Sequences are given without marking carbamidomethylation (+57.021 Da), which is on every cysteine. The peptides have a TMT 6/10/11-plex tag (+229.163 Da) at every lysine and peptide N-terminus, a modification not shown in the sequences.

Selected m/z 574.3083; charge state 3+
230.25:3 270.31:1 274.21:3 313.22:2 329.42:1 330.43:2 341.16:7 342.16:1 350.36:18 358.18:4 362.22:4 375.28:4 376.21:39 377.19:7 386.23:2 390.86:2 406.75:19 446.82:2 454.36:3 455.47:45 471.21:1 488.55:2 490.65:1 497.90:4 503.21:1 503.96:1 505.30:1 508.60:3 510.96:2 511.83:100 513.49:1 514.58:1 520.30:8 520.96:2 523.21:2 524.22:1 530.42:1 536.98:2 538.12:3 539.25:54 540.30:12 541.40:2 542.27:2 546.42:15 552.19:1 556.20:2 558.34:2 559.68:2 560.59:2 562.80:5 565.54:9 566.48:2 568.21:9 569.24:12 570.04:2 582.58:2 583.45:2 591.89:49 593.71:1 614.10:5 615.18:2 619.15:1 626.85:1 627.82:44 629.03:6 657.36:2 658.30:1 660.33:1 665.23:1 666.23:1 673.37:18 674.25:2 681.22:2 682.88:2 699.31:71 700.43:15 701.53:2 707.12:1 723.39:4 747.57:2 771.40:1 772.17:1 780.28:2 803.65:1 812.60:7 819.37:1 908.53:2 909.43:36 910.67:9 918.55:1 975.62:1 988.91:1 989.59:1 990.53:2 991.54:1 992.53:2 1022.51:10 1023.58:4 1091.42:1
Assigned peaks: y1 376.21 | y2 539.25 | y3 699.31 | y3(2+) 350.36 | y4(2+) 406.75 | b3 569.24 | b5 723.39 | b5(2+) 362.22 | b6 780.28 | b7 909.43 | b7(2+) 455.47 | b8 1022.51 | b8(2+) 511.83 | b9(2+) 591.89 | y3-H2O 681.22 | b10(2+) or y10-H2O(2+) 673.37 | y1+i 377.19 | y2+i 540.30 | b3+i 570.04 | y3+i 700.43 | b8+i 1023.58
Assignment: QPNPGGELCYK (0.99)
Modified residues: only the fixed ones
Formula: C70[13C]8H123N17[15N]2O22S
Theoretical neutral mass: 1719.9020 Da
Precursor mass error: +0.6 ppm
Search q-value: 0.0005
Protein: Tubulin--tyrosine ligase-like protein 12 (Ttll12, Q3UDE2)
Position in protein: 85-95
Order not fixed by the main ion series: Q1-N3, P4-G5

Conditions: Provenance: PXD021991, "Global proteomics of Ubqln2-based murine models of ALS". The study covers Homo sapiens and Mus musculus. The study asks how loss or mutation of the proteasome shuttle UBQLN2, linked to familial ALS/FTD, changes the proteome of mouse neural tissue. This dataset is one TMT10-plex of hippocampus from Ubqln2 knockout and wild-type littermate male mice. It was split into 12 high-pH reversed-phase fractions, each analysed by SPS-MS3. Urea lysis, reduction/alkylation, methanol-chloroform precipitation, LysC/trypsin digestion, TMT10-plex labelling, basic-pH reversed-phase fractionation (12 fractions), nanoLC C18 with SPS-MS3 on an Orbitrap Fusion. The sample: material: hippocampus; tmt channels: Ubqln2 knockout and wild type littermates mixed; method: TMT10-plex SPS-MS3, Orbitrap Fusion; fraction: 4. Digest: trypsin. For these spectra the fragmentation method was CID. Low-resolution MS/MS; allow 0.5 m/z on fragment masses.